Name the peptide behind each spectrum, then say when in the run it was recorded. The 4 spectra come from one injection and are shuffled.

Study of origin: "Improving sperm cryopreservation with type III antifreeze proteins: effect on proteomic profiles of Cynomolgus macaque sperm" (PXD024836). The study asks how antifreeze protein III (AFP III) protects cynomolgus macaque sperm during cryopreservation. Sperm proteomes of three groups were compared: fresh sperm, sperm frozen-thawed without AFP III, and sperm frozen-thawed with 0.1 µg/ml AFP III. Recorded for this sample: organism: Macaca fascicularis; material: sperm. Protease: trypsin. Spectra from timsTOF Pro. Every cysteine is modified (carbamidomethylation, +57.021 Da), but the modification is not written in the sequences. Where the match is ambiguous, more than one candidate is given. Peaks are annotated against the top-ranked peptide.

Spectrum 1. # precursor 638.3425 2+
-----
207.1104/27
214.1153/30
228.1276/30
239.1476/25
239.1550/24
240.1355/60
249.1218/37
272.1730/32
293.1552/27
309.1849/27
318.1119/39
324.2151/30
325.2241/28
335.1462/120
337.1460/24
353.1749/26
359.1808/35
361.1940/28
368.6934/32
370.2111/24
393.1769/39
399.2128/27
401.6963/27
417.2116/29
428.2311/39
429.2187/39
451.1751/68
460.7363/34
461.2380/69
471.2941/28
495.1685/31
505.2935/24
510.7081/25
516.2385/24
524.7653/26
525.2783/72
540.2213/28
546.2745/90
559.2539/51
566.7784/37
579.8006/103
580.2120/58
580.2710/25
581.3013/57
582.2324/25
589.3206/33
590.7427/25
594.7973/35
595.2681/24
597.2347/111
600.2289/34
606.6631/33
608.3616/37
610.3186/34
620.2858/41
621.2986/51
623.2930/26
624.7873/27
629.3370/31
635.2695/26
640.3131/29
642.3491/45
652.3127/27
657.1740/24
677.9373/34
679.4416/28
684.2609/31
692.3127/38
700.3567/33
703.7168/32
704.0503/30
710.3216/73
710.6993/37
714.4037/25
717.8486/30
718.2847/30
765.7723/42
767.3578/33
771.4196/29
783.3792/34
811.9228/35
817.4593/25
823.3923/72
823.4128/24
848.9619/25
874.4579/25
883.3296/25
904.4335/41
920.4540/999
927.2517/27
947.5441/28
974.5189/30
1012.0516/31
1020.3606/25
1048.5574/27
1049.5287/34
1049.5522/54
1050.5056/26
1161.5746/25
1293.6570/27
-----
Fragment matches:
ion	m/z
y2	335.15
y4	597.23
y5	710.32
y6	823.41
y7	920.45
y7++	460.74
y8	1048.56
b2	228.13
b6	679.44
y4-NH3	580.21
y5-H2O	692.31
y9-H2O++	579.80
precursor-H2O++	629.34
int(PIIF)	471.29
Proposed sequence: VQKPIIFDCR - firm
RT (min): 19.0

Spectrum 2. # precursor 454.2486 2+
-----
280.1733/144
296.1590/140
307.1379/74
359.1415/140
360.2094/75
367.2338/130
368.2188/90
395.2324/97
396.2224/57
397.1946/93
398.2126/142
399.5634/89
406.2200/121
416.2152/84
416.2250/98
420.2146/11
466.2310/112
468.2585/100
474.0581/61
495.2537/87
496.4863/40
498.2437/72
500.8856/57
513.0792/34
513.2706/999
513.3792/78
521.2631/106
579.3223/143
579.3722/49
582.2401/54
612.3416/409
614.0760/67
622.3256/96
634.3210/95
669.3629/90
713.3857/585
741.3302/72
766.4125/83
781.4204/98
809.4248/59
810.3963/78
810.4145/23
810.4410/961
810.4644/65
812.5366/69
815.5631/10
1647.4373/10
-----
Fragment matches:
ion	m/z
y4	416.23
y5	513.27
y6	612.34
y7	713.39
y8	810.44
b3	296.16
b4	395.23
y4-H2O	398.21
a4	367.23
Proposed sequence: PPTVPGSPR - firm
RT (min): 28.3

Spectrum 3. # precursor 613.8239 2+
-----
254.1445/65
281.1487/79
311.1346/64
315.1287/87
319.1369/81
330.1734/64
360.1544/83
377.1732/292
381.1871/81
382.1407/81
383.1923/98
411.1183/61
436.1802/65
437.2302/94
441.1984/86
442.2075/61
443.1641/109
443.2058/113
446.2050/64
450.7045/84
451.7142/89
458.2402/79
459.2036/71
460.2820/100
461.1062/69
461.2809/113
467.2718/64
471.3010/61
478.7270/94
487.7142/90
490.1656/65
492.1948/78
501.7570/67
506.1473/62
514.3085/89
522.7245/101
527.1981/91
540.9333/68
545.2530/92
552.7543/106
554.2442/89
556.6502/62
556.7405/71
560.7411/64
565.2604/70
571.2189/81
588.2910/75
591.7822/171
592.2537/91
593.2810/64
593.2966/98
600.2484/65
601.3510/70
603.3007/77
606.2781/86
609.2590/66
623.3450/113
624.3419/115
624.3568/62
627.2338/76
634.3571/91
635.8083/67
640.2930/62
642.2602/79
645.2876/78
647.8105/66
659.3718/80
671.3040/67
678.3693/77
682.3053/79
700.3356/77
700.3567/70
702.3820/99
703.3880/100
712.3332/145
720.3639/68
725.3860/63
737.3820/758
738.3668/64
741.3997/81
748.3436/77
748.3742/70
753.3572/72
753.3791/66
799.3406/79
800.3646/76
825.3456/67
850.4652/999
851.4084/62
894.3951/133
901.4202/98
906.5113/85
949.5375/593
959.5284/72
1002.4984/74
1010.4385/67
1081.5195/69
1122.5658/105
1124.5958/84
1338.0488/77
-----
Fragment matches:
ion	m/z
y4	460.28
y5	623.35
y6	737.38
y7	850.47
y8	949.54
b3	377.17
y3-NH3	330.17
y6-NH3	720.36
b3-NH3	360.15
Proposed sequence: NYVLNYLATR - firm
RT (min): 41.7

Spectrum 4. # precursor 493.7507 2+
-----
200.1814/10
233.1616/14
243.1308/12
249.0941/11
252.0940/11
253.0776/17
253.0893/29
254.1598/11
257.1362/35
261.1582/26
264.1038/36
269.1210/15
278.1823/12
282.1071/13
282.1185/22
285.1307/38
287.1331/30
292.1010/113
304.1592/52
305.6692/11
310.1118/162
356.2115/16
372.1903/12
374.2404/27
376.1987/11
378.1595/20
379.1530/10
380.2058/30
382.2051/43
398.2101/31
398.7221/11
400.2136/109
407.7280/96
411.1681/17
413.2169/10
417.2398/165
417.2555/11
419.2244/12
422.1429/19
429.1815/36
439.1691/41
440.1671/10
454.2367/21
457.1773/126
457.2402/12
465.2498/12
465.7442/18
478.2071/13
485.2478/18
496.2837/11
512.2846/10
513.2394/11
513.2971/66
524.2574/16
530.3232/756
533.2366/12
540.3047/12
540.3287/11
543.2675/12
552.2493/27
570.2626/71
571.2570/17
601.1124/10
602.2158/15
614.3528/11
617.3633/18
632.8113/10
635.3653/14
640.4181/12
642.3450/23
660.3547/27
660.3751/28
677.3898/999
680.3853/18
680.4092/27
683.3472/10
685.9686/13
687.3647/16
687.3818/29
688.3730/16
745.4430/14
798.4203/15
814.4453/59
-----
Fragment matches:
ion	m/z
y2	304.16
y3	417.24
y4	530.32
y5	677.39
y6	814.45
y6++	407.73
b3	310.11
b4	457.18
b5	570.26
b6	683.35
y2-NH3	287.13
y3-NH3	400.21
y4-NH3	513.30
y5-NH3	660.38
y6-H2O++	398.72
b3-H2O	292.10
b4-H2O	439.17
b5-H2O	552.25
a3	282.12
a4	429.18
int(FL-CO)	233.16
int(LE)	243.13
int(DH)	253.09
int(HF-CO)	257.14
int(FL)	261.16
int(HF)	285.13
int(LLE)	356.21
int(FLL)	374.24
int(DHFL)	513.24
Proposed sequence: GDHFLLER - firm
RT (min): 27.7